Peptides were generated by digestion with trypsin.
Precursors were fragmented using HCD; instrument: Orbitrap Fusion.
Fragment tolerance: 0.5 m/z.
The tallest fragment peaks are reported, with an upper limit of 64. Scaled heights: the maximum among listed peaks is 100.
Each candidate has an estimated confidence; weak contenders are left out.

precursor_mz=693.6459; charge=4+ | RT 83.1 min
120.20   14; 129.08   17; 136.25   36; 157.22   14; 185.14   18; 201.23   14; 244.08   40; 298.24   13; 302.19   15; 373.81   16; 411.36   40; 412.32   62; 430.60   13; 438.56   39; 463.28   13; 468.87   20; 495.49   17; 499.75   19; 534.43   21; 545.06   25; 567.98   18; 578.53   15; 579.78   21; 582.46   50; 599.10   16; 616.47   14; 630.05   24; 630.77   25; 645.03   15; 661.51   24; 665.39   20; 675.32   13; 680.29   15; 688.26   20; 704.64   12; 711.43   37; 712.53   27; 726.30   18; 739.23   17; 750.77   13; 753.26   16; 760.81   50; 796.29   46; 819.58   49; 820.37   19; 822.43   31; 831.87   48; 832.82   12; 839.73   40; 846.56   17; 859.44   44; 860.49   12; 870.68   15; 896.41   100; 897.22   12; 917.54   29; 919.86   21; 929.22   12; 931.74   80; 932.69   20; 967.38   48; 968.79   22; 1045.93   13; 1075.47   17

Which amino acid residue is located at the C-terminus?
Lysine, K.

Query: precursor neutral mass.
Computed: 2770.554 Da. Method: (m/z − 1.00728) × 4.

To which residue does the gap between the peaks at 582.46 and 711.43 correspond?
gap=128.97; residue=glutamate (E); residue mass=129.04

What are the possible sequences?
1. LALIGHLAGAPLAAHLAAEAAQEGLPAPK - high, 99%

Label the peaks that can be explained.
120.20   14 ?; 129.08   17 ?; 136.25   36 ?; 157.22   14 a2; 185.14   18 b2; 201.23   14 ?; 244.08   40 y2; 298.24   13 b3; 302.19   15 ?; 373.81   16 ?; 411.36   40 b4; 412.32   62 y4; 430.60   13 ?; 438.56   39 ?; 463.28   13 ?; 468.87   20 ?; 495.49   17 ?; 499.75   19 ?; 534.43   21 ?; 545.06   25 ?; 567.98   18 ?; 578.53   15 ?; 579.78   21 ?; 582.46   50 y6; 599.10   16 ?; 616.47   14 ?; 630.05   24 ?; 630.77   25 ?; 645.03   15 ?; 661.51   24 ?; 665.39   20 ?; 675.32   13 ?; 680.29   15 ?; 688.26   20 ?; 704.64   12 ?; 711.43   37 y7; 712.53   27 ?; 726.30   18 ?; 739.23   17 ?; 750.77   13 ?; 753.26   16 ?; 760.81   50 b16 2+; 796.29   46 b17 2+; 819.58   49 ?; 820.37   19 ?; 822.43   31 ?; 831.87   48 b18 2+; 832.82   12 ?; 839.73   40 ?; 846.56   17 b9; 859.44   44 ?; 860.49   12 ?; 870.68   15 ?; 896.41   100 b19 2+; 897.22   12 ?; 917.54   29 b10; 919.86   21 ?; 929.22   12 ?; 931.74   80 b20 2+; 932.69   20 ?; 967.38   48 b21 2+; 968.79   22 ?; 1045.93   13 ?; 1075.47   17 ?

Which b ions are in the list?
b2, b3, b4, b9, b10, b16, b17, b18, b19, b20 and b21.

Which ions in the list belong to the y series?
y2, y4, y6 and y7.